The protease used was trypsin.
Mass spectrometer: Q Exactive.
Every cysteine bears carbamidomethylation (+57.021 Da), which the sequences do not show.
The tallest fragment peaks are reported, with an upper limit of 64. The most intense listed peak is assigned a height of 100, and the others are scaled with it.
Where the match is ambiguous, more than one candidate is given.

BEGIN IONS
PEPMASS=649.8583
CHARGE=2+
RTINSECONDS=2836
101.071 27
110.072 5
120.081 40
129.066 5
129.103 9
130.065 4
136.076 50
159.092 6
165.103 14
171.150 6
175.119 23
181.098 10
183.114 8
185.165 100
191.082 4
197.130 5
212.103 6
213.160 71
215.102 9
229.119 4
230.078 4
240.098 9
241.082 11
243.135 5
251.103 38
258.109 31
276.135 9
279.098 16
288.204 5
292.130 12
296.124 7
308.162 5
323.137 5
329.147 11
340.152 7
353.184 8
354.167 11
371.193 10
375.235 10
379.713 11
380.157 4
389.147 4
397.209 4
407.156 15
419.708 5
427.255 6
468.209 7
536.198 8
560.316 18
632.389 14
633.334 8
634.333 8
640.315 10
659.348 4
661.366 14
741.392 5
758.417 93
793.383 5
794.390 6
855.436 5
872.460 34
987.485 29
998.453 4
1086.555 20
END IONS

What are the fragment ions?
101.071 -> Imm-Q, 175.119 -> y1, 185.165 -> a2, 212.103 -> internal NP, 213.160 -> b2, 215.102 -> internal VD, 230.078 -> internal DN, 288.204 -> y2, 329.147 -> internal VDN, 375.235 -> y3, 379.713 -> y7++, 427.255 -> b4, 560.316 -> y5, 661.366 -> y6, 741.392 -> y7-NH3, 758.417 -> y7, 855.436 -> y8-NH3, 872.460 -> y8, 987.485 -> y9, 1086.555 -> y10

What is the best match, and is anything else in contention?
LVVDNPTGQSLR (confident, 99%)

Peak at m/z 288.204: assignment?
It is y2 at m/z 288.204: the last 2 residues (LR), charge 1+.

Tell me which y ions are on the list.
y1, y2, y3, y5, y6, y7, y8, y9 and y10.

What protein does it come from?
Acetyl-coA carboxylase (BN1205_071180, V4YZX5), residues 2487 to 2498.

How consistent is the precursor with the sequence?
A theoretical m/z of 649.8568 puts the error at +2.3 ppm.